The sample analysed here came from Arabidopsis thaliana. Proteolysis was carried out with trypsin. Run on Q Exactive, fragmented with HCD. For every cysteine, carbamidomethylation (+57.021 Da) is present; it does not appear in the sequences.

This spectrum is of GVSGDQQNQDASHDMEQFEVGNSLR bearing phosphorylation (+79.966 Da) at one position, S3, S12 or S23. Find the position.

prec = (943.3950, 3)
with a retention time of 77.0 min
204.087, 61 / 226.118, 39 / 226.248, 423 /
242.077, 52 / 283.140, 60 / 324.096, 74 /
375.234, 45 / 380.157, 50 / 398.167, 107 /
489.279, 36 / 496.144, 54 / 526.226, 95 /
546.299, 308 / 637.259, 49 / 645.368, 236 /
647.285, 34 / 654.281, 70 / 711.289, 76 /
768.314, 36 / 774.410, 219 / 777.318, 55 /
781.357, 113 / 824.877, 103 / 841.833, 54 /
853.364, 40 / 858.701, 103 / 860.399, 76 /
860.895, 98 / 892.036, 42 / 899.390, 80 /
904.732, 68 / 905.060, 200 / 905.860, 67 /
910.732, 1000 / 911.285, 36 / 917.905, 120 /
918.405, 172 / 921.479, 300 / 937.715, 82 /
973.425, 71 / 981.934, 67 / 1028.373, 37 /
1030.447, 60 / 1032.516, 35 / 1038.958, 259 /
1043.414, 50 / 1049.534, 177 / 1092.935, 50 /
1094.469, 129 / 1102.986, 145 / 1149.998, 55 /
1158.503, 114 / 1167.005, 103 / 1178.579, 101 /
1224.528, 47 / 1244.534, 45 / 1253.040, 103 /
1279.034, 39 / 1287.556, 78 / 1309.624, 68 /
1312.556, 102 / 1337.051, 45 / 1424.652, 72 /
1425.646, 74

The signal assigned to y16++ at 917.905, y18++ at 1038.958 and y19++ at 1102.986 is compatible with S3 and not with S12. S3, not S23, is consistent with y5 at 546.299, y8 at 921.479 and y18++ at 1038.958. The site is S3: GVS(+79.97)GDQQNQDASHDMEQFEVGNSLR.

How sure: 0.99
Matched peaks:
b3-H3PO4 226.118
b4-H3PO4 283.140
b3 324.096
y3 375.234
b5-H3PO4 398.167
y4 489.279
b5 496.144
b6-H3PO4 526.226
y5 546.299
y6 645.368
b7-H3PO4 654.281
b14-H3PO4++ 711.289
y7 774.410
y13++ 781.357
y14++ 824.877
y15++ 860.399
y15++ M+1 860.895
parent-H3PO4+++ 910.732
y16++ 917.905
y16++ M+1 918.405
y8 921.479
parent-NH3+++ 937.715
y17-NH3++ 973.425
y17++ 981.934
y18-NH3++ 1030.447
y9-NH3 1032.516
y18++ 1038.958
b19-H3PO4++ 1043.414
y9 1049.534
y19-NH3++ 1094.469
y19++ 1102.986
y20-NH3++ 1158.503
y20++ 1167.005
y10 1178.579
y21++ 1224.528
y22-NH3++ 1244.534
y22++ 1253.040
y23-H3PO4++ 1287.556
y11 1309.624
y12 1424.652
y12 M+1 1425.646